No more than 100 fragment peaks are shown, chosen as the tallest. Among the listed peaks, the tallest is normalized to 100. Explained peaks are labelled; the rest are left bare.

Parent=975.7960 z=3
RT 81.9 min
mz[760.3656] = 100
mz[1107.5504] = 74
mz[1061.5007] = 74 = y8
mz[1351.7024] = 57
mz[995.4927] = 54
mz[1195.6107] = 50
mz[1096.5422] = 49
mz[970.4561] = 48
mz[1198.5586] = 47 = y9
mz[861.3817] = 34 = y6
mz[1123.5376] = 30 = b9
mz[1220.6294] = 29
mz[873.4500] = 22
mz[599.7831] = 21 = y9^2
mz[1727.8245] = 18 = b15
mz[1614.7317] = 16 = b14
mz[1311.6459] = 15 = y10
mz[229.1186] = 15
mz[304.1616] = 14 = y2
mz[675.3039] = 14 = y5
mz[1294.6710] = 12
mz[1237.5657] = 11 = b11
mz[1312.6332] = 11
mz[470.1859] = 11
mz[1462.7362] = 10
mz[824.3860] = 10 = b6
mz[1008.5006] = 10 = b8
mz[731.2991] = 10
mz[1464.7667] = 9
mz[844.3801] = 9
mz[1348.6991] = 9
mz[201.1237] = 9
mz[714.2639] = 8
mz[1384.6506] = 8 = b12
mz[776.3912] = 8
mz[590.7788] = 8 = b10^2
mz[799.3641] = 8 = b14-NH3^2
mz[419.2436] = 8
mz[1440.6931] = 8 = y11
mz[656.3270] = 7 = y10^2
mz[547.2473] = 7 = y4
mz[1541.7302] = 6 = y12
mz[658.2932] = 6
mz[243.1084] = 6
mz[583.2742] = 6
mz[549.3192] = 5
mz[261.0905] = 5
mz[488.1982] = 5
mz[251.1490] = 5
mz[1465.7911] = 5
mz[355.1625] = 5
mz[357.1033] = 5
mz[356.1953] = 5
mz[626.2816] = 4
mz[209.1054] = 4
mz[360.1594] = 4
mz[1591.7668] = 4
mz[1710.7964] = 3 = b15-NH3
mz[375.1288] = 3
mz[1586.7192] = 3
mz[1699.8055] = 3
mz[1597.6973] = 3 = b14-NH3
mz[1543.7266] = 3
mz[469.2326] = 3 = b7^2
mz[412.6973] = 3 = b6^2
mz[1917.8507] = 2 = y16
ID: QRFMFNIADGGFTELHSLWQNEER 99%
Modified residues: none | Mass error: -0.1 ppm | Backbone bonds with an ion: 15 of 23 | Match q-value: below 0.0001 | Source protein: Chromodomain-helicase-DNA-binding protein 4 (Chd4, Q6PDQ2) | Location: 1697-1720 | Taxon: Mus musculus | Residues the ladder does not order: Q1-N6, S17-L18, N21-E22, E23-R24
Likely interfering peptide: LDDGSIGVVTPYADQVFR (2+), giving b2 229.1186, b5 488.1982, y8 995.4927, y9 1096.5422, y10 1195.6107, y11 1294.6710, y12 1351.7024

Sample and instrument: Source species: Mus musculus. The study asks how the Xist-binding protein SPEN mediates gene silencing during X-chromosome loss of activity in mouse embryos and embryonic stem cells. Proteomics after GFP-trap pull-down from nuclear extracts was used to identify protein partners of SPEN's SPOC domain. The digest was prepared with trypsin. Instrument: Q Exactive HF-X (fragmentation by HCD).